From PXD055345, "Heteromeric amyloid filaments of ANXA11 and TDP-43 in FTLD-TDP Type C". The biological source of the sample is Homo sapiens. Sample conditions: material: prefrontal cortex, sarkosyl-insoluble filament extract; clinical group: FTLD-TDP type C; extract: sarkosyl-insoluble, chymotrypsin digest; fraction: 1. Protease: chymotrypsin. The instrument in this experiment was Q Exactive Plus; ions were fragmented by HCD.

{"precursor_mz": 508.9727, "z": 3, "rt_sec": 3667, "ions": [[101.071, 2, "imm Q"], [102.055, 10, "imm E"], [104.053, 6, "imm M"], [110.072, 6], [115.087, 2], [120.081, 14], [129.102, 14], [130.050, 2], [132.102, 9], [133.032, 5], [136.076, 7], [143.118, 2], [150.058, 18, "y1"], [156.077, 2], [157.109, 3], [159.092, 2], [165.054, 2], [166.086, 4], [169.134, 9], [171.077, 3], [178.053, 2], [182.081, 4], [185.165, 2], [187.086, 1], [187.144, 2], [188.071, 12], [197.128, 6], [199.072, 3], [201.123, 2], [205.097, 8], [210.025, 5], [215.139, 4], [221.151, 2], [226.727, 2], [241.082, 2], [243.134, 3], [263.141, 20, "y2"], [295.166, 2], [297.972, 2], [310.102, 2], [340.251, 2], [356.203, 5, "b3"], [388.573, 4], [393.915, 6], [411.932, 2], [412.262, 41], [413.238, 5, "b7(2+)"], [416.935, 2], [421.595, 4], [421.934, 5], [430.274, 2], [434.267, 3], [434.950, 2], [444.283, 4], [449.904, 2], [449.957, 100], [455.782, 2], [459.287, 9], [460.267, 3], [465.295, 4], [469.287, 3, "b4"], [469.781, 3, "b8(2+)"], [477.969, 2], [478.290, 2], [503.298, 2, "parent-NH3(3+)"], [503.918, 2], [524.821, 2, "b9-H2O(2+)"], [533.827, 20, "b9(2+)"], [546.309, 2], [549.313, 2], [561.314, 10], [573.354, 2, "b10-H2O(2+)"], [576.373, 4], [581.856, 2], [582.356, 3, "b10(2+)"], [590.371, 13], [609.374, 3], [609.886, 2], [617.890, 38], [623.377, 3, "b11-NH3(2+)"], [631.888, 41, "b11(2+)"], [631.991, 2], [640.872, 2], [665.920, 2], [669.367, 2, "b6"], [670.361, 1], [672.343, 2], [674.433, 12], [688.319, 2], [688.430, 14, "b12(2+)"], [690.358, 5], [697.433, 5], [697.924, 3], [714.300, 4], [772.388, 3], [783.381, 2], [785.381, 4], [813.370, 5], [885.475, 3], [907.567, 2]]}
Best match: RQAIAERIKPVLM 99%
Molecular formula: C67H121N21O17S | Monoisotopic mass: 1523.8970 Da | Precursor error: -0.5 ppm | Intensity explained: 25% | Backbone bonds with an ion: 9 of 12 | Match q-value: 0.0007 | Measured neutral mass: 1523.896 Da | Specificity: one end was not made by the enzyme | Stretches of unproven order: R1-A3, A5-E6